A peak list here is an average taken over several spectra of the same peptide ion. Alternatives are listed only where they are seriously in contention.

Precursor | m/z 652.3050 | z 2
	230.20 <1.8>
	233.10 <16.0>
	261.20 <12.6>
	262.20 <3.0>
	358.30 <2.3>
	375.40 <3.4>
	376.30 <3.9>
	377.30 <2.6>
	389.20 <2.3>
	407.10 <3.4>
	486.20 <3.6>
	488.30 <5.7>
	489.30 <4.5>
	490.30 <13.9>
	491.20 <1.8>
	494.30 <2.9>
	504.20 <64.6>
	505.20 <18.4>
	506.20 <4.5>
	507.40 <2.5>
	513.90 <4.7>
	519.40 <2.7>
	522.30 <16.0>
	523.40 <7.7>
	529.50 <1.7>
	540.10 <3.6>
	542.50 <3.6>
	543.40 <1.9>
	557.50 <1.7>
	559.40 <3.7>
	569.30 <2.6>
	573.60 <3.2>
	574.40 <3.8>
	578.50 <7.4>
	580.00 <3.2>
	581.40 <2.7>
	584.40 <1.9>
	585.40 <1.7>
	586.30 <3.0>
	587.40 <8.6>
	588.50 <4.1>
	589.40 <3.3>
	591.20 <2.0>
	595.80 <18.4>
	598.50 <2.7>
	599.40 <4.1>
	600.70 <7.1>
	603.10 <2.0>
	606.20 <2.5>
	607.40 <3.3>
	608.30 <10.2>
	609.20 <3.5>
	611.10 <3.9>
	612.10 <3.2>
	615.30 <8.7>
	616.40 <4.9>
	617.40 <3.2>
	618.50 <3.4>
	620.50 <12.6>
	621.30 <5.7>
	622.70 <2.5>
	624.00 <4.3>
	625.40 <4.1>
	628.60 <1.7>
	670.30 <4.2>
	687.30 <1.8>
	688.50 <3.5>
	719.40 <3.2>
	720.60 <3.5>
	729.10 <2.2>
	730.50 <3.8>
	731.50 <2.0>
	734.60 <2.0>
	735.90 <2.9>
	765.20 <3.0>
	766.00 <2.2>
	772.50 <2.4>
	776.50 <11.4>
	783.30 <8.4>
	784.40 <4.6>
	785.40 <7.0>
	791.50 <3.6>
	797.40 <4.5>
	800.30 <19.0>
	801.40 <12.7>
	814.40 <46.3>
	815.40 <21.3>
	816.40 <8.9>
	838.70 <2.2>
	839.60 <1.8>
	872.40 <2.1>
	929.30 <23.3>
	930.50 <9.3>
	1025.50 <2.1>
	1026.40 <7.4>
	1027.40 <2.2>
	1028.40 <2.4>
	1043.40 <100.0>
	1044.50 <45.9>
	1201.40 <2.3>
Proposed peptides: {"LFNDYM[Oxidation]PPYK": "99%"}
Calculated monoisotopic mass: 1302.5955 Da; Matched intensity: 61%; Bonds covered: 6 of 9; Stretches of unproven order: Y5-M6, P8-K10
Peak annotations:
233.10  a2
261.20  b2
358.30  b3-NH3
389.20  y3-H2O
407.10  y3
486.20  y4-H2O
490.30  b4
491.20  b4 13C
504.20  y4
505.20  y4 13C
522.30  y8++
595.80  y9++
783.30  b6-NH3
784.40  b6-NH3 13C
797.40  y6-NH3
800.30  b6
801.40  b6 13C
814.40  y6
815.40  y6 13C
929.30  y7
1025.50  y8-H2O
1026.40  y8-NH3
1027.40  y8-NH3 13C
1043.40  y8
1044.50  y8 13C

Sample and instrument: The sample was obtained from Escherichia coli. Method used for fragmentation: CID. Fragment masses are of low resolution, good to about 0.5 m/z.